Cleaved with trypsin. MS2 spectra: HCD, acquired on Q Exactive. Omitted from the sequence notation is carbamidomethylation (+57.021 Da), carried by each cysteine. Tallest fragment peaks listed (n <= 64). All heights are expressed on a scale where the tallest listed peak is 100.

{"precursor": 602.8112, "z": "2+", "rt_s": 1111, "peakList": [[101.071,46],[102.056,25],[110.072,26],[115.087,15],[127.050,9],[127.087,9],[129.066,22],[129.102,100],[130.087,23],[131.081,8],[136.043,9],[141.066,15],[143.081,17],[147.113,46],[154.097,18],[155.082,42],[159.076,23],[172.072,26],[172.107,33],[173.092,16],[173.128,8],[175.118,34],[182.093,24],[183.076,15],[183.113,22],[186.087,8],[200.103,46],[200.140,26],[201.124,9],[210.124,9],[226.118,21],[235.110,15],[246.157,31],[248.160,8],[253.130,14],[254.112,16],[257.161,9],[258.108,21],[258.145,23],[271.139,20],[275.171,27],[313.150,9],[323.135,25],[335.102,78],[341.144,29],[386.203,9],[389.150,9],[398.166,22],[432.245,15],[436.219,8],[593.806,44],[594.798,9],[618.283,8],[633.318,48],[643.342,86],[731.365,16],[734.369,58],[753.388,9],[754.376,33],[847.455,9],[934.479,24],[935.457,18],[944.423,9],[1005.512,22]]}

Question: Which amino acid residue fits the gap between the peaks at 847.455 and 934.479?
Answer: They sit 87.024 apart, and that matches serine (S) (residue mass 87.032).

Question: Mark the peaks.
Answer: 129.10: y1-H2O; 734.37: y7; 633.32: y6; 101.07: a1; 200.10: b2; 147.11: y1; 593.81: parent-H2O++; 172.11: a2; 341.14: b4-NH3; 275.17: y2; 102.06: Imm-E; 934.48: y9; 182.09: b2-H2O; 258.15: y2-NH3; 130.09: y1-NH3; 1005.51: y10; 271.14: b3; 254.11: b3-NH3; 183.08: b2-NH3; 253.13: b3-H2O; 386.20: y3-H2O; 847.46: y8; 257.16: y2-H2O

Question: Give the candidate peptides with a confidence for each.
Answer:
1. QAASLTGTAEQK, 0.99

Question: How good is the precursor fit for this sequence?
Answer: Error -1.4 ppm vs. calculated m/z 602.8120.